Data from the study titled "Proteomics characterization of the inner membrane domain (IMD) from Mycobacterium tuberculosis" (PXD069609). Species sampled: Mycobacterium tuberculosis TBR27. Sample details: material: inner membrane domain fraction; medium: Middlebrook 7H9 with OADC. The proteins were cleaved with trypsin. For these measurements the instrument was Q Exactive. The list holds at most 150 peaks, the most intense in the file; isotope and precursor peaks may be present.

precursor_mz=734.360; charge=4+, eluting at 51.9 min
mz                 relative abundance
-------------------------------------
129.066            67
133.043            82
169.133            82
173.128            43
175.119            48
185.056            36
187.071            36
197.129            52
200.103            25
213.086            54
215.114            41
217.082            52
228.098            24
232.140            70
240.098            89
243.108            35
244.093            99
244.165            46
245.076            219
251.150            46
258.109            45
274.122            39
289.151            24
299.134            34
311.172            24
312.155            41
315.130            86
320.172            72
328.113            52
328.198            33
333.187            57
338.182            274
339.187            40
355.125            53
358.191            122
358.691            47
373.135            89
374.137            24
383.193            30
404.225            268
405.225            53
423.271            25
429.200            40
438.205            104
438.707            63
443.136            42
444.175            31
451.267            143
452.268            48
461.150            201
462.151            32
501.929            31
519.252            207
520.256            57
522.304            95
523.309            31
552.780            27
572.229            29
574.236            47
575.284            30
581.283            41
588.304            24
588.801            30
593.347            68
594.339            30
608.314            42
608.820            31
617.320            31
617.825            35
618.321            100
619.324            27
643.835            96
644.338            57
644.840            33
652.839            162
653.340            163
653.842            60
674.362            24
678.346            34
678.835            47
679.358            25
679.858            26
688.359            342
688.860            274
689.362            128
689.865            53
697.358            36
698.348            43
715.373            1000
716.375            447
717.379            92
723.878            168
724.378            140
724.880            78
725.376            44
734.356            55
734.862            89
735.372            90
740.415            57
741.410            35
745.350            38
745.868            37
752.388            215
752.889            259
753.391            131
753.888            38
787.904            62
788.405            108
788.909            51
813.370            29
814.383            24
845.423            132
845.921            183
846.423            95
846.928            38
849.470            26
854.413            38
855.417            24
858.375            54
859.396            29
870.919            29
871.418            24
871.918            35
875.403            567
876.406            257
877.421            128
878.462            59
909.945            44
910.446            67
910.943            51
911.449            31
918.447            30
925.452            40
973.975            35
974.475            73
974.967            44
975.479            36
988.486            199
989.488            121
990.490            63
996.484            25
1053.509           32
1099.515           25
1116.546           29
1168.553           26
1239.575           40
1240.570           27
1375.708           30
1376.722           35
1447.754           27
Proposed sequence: SLHLAAFHPTGTAAAGADEQLC(cam)PVDATGR 99%
Mods: carbamidomethylation on C22; Chemical formula: C125H196N38O42S; Theoretical neutral mass: 2933.4090 Da; Bond coverage: 21 of 28; Protein match: Uncharacterized GMC-type oxidoreductase Rv0492c (Rv0492c, P9WMV7); Taxon: Mycobacterium tuberculosis
Peak labels: 715.373 (y7) | 875.403 (y8) | 716.375 (y7 isotope) | 688.359 (b14++) | 688.860 (b14++ isotope) | 338.182 (b3) | 404.225 (y4) | 752.889 (b16++ isotope) | 876.406 (y8 isotope) | 245.076 (internal DE) | 752.388 (b16++) | 519.252 (y5) | 988.486 (y9) | 845.921 (b18++ isotope) | 723.878 (b15++) | 653.340 (b13++ isotope) | 652.839 (b13++) | 451.267 (b4) | 724.378 (b15++ isotope) | 845.423 (b18++) | 753.391 (b16++ 2nd isotope) | 689.362 (b14++ 2nd isotope) | 877.421 (y8 2nd isotope) | 358.191 (y7++) | 989.488 (y9 isotope) | 788.405 (b17++ isotope) | 438.205 (y8++) | 618.321 (y6) | 244.093 (internal GAD) | 643.835 (b13-H2O++) | 846.423 (b18++ 2nd isotope) | 522.304 (b5) | 717.379 (y7 2nd isotope) | 240.098 (internal EQ-H2O) | 373.135 (internal DEQ) | 315.130 (internal AGAD) | 133.043 (immonium C(cam)) | 169.133 (internal PV-CO) | 724.880 (b15++ 2nd isotope) | 974.475 (b20++ isotope) | 320.172 (b3-H2O) | 232.140 (y2) | 910.446 (b19++ isotope) | 129.066 (internal AG) | 990.490 (y9 2nd isotope) | 438.707 (y8++ isotope) | 787.904 (b17++) | 653.842 (b13++ 2nd isotope) | 740.415 (b7) | 520.256 (y5 isotope) | 644.338 (b13-H2O++ isotope) | 333.187 (y3) | 734.356 (p++++) | 858.375 (y8-NH3) | 355.125 (internal DEQ-H2O) | 689.865 (b14++ 3rd isotope) | 405.225 (y4 isotope) | 217.082 (internal DE-CO) | 197.129 (internal PV) | 788.909 (b17++ 2nd isotope) | 910.943 (b19++ 2nd isotope) | 175.119 (y1) | 452.268 (b4 isotope) | 358.691 (y7++ isotope) | 251.150 (internal LH) | 258.109 (internal EQ) | 725.376 (b15++ 3rd isotope) | 974.967 (b20++ 2nd isotope) | 909.945 (b19++) | 698.348 (y7-NH3) | 173.128 (a2) | 608.314 (b12-H2O++) | 312.155 (internal PVD) | 215.114 (y2-NH3) | 429.200 (y8-H2O++) | 339.187 (b3 isotope) | 274.122 (internal LC(cam)) | 846.928 (b18++ 3rd isotope) | 753.888 (b16++ 3rd isotope) | 975.479 (b20++ 3rd isotope) | 697.358 (y7-H2O) | 187.071 (internal AD) | 1376.722 (b14 isotope) | 741.410 (b7 isotope) | 617.825 (b12++ isotope) | 973.975 (b20++) | 644.840 (b13-H2O++ 2nd isotope) | 444.175 (internal ADEQ) | 501.929 (b16+++) | 608.820 (b12-H2O++ isotope) | 617.320 (b12++) | 911.449 (b19++ 3rd isotope) | 523.309 (b5 isotope) | 1375.708 (b14) | 383.193 (internal PVDA) | 1116.546 (y10) | 619.324 (y6 isotope) | 679.858 (b14-H2O++ isotope) | 200.103 (internal AAG) | 1099.515 (y10-NH3) | 423.271 (a4) | 679.358 (b14-H2O++) | 374.137 (internal DEQ isotope)